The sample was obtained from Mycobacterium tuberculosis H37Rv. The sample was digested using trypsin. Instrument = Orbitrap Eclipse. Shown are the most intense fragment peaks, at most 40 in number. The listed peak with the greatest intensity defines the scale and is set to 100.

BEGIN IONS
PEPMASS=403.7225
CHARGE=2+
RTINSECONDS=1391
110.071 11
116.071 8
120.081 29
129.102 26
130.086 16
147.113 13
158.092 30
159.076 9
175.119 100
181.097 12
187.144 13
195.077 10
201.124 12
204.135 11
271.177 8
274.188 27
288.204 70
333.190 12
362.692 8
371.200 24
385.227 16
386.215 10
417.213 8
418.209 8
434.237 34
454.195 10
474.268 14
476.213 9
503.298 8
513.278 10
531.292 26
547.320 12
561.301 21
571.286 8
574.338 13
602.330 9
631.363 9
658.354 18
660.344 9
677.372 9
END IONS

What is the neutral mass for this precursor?
With 1.00728 as the proton mass, (m/z − 1.00728) × 2 = 805.430 Da.

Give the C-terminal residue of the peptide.
R (arginine).

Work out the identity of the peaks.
[(158.092, "y1-NH3"), (159.076, "b2"), (175.119, "y1"), (333.190, "y3"), (417.213, "y4-NH3"), (434.237, "y4"), (547.320, "y5")]

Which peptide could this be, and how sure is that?
TGTLTTGR, 99%

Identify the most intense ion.
For m/z 175.119, the assignment is y1: the last residue (R), charge 1+.